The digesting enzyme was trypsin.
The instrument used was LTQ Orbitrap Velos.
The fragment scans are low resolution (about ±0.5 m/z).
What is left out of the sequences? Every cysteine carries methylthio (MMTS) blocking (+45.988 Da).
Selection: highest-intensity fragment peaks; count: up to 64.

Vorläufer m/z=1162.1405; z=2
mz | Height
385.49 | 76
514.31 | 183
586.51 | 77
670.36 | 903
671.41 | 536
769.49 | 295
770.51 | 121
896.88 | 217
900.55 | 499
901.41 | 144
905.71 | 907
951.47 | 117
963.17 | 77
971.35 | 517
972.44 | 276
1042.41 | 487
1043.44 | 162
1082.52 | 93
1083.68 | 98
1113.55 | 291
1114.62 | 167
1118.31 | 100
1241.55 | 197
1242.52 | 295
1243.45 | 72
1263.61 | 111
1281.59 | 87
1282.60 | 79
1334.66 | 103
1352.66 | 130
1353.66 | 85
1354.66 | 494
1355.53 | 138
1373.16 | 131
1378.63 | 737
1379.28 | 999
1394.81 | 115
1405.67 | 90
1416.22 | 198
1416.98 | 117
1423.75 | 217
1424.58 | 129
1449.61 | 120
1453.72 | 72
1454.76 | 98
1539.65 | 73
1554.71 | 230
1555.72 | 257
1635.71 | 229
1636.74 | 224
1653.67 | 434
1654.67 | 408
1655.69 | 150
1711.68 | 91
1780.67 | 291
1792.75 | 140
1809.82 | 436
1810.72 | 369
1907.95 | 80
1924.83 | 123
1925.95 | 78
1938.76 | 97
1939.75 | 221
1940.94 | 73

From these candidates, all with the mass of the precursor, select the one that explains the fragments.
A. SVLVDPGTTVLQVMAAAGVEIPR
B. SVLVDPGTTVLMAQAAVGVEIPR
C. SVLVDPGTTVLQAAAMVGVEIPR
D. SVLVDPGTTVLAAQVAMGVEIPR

C fits best. Matched ions (b and y): 18 for A, 17 for B, 24 for C and 19 for D.

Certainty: very strong, 99%
Peaks accounted for: 514.31 [y4 or b5]; 670.36 [y6]; 769.49 [y7 or b8]; 900.55 [y8]; 901.41 [y8 M+1]; 905.71 [y18^2]; 951.47 [b10-H2O]; 963.17 [y19^2]; 971.35 [y9]; 972.44 [y9 M+1]; 1042.41 [y10]; 1043.44 [y10 M+1]; 1082.52 [b11]; 1113.55 [y11]; 1114.62 [y11 M+1]; 1241.55 [y12]; 1263.61 [b13-H2O]; 1281.59 [b13]; 1282.60 [b13 M+1]; 1334.66 [b14-H2O]; 1352.66 [b14]; 1353.66 [b14 M+1]; 1354.66 [y13]; 1355.53 [y13 M+1]; 1405.67 [b15-H2O]; 1423.75 [b15]; 1424.58 [b15 M+1]; 1453.72 [y14]; 1554.71 [y15 or b16]; 1635.71 [b17-H2O]; 1653.67 [b17]; 1654.67 [b17 M+1]; 1792.75 [b19-NH3 or y18-NH3]; 1809.82 [y18]; 1810.72 [y18 M+1]; 1907.95 [y19-NH3]; 1924.83 [y19]; 1925.95 [y19 M+1]; 1938.76 [b20]